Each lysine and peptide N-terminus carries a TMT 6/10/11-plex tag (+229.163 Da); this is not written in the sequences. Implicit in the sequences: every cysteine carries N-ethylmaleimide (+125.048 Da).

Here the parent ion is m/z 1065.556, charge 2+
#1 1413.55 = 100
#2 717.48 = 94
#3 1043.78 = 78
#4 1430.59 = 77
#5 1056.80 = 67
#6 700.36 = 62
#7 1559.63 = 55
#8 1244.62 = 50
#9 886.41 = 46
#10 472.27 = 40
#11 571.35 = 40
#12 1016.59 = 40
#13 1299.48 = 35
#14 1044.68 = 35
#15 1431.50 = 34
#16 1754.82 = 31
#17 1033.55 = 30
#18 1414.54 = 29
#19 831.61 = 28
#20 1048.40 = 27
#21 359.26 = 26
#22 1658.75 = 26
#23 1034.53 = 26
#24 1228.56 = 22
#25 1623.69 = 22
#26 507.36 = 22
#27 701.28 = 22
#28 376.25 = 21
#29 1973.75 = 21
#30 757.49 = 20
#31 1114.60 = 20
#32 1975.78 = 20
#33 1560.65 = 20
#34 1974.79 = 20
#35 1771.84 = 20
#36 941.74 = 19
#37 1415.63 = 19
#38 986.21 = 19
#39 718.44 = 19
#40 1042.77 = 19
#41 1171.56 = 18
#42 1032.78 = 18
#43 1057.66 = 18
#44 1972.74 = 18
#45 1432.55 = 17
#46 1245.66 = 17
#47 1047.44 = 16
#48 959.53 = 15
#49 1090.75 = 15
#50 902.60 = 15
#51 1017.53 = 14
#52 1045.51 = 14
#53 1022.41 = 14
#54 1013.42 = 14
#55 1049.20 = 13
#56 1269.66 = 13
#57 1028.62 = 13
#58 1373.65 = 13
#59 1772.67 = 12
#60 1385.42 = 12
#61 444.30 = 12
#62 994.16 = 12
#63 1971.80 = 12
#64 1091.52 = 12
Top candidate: ELVEGECGGANPLMK - high
Mods: only the fixed ones
Elemental formula: C86[13C]8H154N20[15N]2O29S2
Cleavages seen: 13 of 14
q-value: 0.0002
From protein: Peroxisomal targeting signal 1 receptor (Pex5, O09012)
Matched peaks:
mz,ion
1413.55,b11
717.48,y4
1430.59,y11
1056.80,parent-H2O 2+
700.36,b4
1559.63,y12
1244.62,y9
886.41,b6
472.27,b2
571.35,b3
1016.59,y8
1299.48,b10
1431.50,y11 M+1
1754.82,b14
1414.54,b11 M+1
831.61,y5
359.26,b1 or y1-NH3
1658.75,y13
1228.56,b9
1623.69,b13
507.36,y2
701.28,b4 M+1
376.25,y1
757.49,b5
1114.60,b7
1560.65,y12 M+1
1771.84,y14
718.44,y4 M+1
1171.56,b8
1245.66,y9 M+1
959.53,y7
902.60,y6
1017.53,y8 M+1
1373.65,y10
1772.67,y14 M+1
444.30,a2

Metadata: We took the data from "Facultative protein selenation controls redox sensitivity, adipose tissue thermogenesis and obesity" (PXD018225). Sample source (organism): Mus musculus. The peptides result from digestion with trypsin. How were the spectra acquired? On LTQ Orbitrap Velos, using CID. Fragment tolerance: 0.5 m/z.